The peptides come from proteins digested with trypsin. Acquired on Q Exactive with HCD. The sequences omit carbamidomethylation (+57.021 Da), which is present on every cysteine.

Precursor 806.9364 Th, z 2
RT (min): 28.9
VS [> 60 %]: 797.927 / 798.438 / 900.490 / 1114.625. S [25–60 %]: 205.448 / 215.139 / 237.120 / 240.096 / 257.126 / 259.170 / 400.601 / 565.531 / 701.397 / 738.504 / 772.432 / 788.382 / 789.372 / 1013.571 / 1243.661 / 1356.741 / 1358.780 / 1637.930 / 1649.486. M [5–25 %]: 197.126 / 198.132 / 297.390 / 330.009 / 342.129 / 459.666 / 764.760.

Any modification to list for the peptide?
No, nothing to report.

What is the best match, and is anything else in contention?
QQLETIQAENGLLR - 99%

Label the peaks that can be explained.
y_6 = 701.397, y_7 = 772.432, y_8 = 900.490, y_9 = 1013.571, y_10 = 1114.625, y_11 = 1243.661, y_12 = 1356.741, b_2 = 257.126, b_2-NH3 = 240.096, parent-H2O 2+ = 797.927, parent-NH3 2+ = 798.438, internal TI = 215.139